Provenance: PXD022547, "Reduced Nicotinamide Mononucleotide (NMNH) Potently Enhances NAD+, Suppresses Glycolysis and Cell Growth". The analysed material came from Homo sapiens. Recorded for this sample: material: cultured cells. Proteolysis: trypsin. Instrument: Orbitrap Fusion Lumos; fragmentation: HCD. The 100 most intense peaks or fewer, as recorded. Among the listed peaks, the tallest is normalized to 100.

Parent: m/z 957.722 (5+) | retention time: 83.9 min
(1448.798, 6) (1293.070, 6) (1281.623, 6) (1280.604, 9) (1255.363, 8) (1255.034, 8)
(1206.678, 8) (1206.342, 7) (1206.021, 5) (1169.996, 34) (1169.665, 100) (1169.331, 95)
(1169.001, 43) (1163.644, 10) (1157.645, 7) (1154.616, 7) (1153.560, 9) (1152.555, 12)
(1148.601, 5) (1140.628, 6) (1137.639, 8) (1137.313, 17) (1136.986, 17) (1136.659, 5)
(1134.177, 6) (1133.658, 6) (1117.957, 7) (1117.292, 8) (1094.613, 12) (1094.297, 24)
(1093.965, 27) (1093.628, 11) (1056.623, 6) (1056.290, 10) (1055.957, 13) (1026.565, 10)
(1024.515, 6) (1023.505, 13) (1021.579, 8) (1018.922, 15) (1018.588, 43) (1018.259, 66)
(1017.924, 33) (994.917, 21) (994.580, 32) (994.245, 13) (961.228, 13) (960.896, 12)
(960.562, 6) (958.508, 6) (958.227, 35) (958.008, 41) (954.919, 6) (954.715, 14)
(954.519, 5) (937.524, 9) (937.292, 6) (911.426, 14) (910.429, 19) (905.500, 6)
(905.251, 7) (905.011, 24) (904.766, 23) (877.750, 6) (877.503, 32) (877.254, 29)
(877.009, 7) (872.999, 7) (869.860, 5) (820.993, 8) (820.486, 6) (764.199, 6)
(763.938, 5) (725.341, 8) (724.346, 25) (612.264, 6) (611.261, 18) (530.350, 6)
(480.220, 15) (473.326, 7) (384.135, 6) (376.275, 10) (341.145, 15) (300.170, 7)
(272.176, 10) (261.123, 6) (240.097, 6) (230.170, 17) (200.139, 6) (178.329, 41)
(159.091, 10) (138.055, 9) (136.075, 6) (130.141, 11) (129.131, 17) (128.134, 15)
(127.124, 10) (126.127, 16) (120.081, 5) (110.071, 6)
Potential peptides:
#1 NIDHMLWLEQPENIATC[+57.0215]IALRPYPK[+229.1629]EEVGQYLK[+229.1629]K[+229.1629] (near certain)
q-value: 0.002 | From protein: Putative peptidyl-tRNA hydrolase PTRHD1 (PTRHD1, Q6GMV3) | Location: 102-135 | Protein's organism: Homo sapiens | Neutral mass: 4783.574 Da | Stretches of unproven order: N1-H4, N13-I14, C17-R21, P22-K33
Identified fragments:
- 110.071: imm H
- 126.127: tag reporter
- 127.124: tag reporter
- 128.134: tag reporter
- 129.131: tag reporter
- 130.141: tag reporter
- 136.075: imm Y
- 159.091: imm W
- 200.139: a2
- 230.170: whole tag
- 341.145: int PEN
- 376.275: y1
- 384.135: int DHM
- 480.220: b4
- 611.261: b5
- 612.264: b5 isotope
- 724.346: b6
- 910.429: b7
- 911.426: b7 isotope
- 960.562: y18+++
- 960.896: y18+++ isotope
- 961.228: y18+++ 2nd isotope
- 994.245: y19+++
- 994.580: y19+++ isotope
- 994.917: y19+++ 2nd isotope
- 1017.924: y20+++
- 1018.259: y20+++ isotope
- 1018.588: y20+++ 2nd isotope
- 1018.922: y20+++ 3rd isotope
- 1023.505: b8
- 1024.515: b8 isotope
- 1093.628: y22+++
- 1093.965: y22+++ isotope
- 1094.297: y22+++ 2nd isotope
- 1133.658: y13++
- 1136.659: y23+++
- 1136.986: y23+++ isotope
- 1137.313: y23+++ 2nd isotope
- 1137.639: y23+++ 3rd isotope
- 1152.555: b9
- 1153.560: b9 isotope
- 1169.001: y24+++
- 1169.331: y24+++ isotope
- 1169.665: y24+++ 2nd isotope
- 1169.996: y24+++ 3rd isotope
- 1280.604: b10